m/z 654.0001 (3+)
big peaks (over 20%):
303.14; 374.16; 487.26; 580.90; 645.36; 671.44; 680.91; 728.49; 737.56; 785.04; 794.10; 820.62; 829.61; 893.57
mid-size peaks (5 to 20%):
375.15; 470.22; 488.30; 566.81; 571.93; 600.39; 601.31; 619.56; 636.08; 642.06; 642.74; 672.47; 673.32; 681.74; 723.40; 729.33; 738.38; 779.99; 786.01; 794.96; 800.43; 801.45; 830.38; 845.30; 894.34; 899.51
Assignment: EKETDLESEVEALIAQR, 99%
PTMs: none; Molecular formula: C82H138N22O33; Intensity explained: 81%; Cleavages seen: 9 of 16; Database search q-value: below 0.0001; Organism: Eubacterium limosum
Fragment ions: 303.14 = y(2) | 374.16 = y(3) | 375.15 = y(3) 13C | 487.26 = y(4) | 571.93 = b(10)-H2O++ | 580.90 = b(10)++ | 600.39 = y(5) | 645.36 = b(11)++ | 671.44 = y(6) | 680.91 = b(12)++ | 728.49 = b(13)-H2O++ or y(13)-NH3++ | 737.56 = b(13)++ | 785.04 = b(14)-H2O++ | 794.10 = b(14)++ | 800.43 = y(7) | 801.45 = y(7) 13C | 820.62 = b(15)-H2O++ | 829.61 = b(15)++ | 845.30 = b(7) | 893.57 = b(16)++ | 899.51 = y(8)

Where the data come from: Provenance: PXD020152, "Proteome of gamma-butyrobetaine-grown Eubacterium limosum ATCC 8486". The sample was taken from Eubacterium limosum. Sample details: strain: ATCC 8486; genome: CP019962.1; material: cells; treatment: gamma-butyrobetaine as growth substrate; dose: 50 mM; medium: defined anaerobic low salt medium. The proteins underwent trypsin digestion. The measurements were made on Orbitrap Fusion. Low-resolution MS/MS; allow 0.5 m/z on fragment masses.